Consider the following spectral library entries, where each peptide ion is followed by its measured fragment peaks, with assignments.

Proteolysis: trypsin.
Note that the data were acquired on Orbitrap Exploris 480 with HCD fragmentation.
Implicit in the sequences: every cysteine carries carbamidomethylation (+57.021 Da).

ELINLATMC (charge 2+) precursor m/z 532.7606
179.0488 100% y1
310.0897 23% y2
329.1936 18%
133.0434 17% imm. C(cam)
104.0529 16% imm. M
120.0811 15%
162.0221 15%
129.1024 14%
444.2208 13%
215.1393 12% a2
228.1346 11% internal-IN
557.3047 11%
102.0552 8% a1
565.3349 7% b5-H2O
243.1332 7% b2
197.1284 6%
470.2644 6% b4
132.1022 6%
175.1194 6%
926.5085 6%
452.2499 6% b4-H2O
205.0986 5%
670.3911 5%
760.4122 5%
455.2685 5%
332.1927 5%
341.2194 5% internal-LIN
101.0712 5%
110.0717 5%
583.3429 4% b5
272.1664 4%
411.1361 4% y3
382.2077 4%
568.3473 4%
799.4352 4%
541.2998 4%
299.1721 4% internal-NLA
737.4168 4% b7-H2O
183.1496 4%
136.0760 3%
Certainty: 0.99